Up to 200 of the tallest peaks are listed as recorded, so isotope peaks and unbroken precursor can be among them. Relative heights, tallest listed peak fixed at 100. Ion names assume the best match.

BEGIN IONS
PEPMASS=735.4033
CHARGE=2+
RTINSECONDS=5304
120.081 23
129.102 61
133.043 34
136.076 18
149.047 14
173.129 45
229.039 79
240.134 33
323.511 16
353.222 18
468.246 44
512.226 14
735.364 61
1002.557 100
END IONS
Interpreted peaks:
- 120.081: immonium F
- 129.102: y1-H2O
- 240.134: b2
- 353.222: b3
- 468.246: b4
- 1002.557: y9
Match: [-17.0265]-QKIDPEVAAFLQK
How sure: 0.90
Modified residues: cyclisation to pyroglutamate on the N-terminus; Formula: C68H108N16O20; Theoretical neutral mass: 1468.7926 Da; Explained intensity: 50%; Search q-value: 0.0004; From protein: Phosphomannomutase 1 (PMM1, Q92871); Location: 29-41; Taxon: Homo sapiens; Precursor neutral mass: 1468.792 Da

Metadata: organism=Homo sapiens. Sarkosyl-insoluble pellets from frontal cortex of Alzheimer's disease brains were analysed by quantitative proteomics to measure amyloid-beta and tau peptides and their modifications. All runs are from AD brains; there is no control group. Sample details: material: frontal cortex; clinical group: Alzheimer's disease. Proteins were proteolysed with trypsin. The instrument in this experiment was Orbitrap Eclipse; ions were fragmented by HCD.